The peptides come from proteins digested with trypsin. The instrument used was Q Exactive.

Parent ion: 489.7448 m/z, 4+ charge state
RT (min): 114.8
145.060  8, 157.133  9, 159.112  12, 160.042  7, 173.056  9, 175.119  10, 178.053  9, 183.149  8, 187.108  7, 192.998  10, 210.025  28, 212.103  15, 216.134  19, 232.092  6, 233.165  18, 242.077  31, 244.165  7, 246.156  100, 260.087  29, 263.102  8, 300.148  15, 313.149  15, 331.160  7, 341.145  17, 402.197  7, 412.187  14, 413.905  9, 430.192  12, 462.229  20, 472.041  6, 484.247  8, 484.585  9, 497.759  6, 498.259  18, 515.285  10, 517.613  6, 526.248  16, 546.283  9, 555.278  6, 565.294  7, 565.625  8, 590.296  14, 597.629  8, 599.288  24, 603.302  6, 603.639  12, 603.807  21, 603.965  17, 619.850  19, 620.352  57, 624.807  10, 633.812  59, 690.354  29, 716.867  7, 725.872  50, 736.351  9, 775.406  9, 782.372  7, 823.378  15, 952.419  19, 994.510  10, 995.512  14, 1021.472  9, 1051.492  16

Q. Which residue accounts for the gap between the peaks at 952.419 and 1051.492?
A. Here the gap is 99.073, a match for valine (V) with its residue mass of 99.068.

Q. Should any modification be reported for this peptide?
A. Affirmative: deamidation on N2.

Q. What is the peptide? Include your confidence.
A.
#1 FN[Deamidated]GSVAISKVESHHTDAR, probability 98%

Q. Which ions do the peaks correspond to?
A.
mz,ion
246.156,y2+
633.812,y11++
725.872,y13++
242.077,int. N[Deamidated]GS-H2O
260.087,int. N[Deamidated]GS
599.288,y5+
462.229,y4+
952.419,y8+
216.134,int. SK
1051.492,y9+
526.248,y9++
823.378,y7+
300.148,y5++
590.296,y10++
603.639,y17+++
159.112,int. SV-CO
175.119,y1+
624.807,y11-H2O++
484.585,y13+++ iso1
173.056,int. N[Deamidated]G
736.351,y6+
546.283,y15+++
775.406,y14++
263.102,b2+
484.247,y13+++
565.625,y16+++ iso1
145.060,int. GS
716.867,y13-H2O++
187.108,int. SV
565.294,y16+++

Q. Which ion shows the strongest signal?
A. m/z 246.156, ion y2+, the last 2 residues (AR), charge 1+.